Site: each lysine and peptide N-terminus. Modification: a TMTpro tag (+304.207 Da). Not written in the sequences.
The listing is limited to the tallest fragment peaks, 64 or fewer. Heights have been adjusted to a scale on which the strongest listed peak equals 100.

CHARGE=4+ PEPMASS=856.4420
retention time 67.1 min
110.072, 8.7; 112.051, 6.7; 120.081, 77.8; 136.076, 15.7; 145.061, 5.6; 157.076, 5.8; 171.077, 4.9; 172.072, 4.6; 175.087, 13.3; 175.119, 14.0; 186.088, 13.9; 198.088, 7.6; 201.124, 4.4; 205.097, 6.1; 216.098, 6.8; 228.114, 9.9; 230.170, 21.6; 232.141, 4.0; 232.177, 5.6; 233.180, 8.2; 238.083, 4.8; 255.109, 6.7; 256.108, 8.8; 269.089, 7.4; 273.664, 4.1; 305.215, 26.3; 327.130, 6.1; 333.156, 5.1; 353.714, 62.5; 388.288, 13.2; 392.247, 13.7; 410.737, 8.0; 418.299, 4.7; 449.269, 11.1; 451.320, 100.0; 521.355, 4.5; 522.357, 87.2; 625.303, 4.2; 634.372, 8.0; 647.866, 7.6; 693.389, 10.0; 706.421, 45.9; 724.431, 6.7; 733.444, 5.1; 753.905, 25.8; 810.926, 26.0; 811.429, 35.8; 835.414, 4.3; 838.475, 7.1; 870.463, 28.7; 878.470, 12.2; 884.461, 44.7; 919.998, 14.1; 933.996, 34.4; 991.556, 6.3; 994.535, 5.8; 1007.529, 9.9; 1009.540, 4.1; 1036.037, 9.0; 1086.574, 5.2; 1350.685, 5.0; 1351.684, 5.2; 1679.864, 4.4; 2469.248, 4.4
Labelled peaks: 451.320 -> y1, 522.357 -> y2, 392.247 -> b1, 449.269 -> b2, 693.389 -> b4, 878.470 -> b6, 933.996 -> b14^2, 1007.529 -> b15^2, 1036.037 -> b16^2, 186.088 -> internal GAG, 327.130 -> internal PDN, 333.156 -> internal FGQ, 120.081 -> imm(F), 305.215 -> cleaved tag
Match: SGPFGQVFRPDNFIFGQCGAGNNWAK
Confidence: very likely
PTMs: only the fixed ones
Calculated monoisotopic mass: 3421.7275 Da
Mass error: +3.3 ppm
Share of listed intensity explained: 42%
Cleavages seen: 9 of 25
Residues the ladder does not order: P3-F4, G5-Q6, V7-I14, Q17-W24

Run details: Sample origin: Homo sapiens. Experimental condition: strain: LNCaP; material: nuclear lysate. Digestion of the proteins employed trypsin. Tandem mass spectra were obtained on Orbitrap Exploris 480 by means of HCD fragmentation.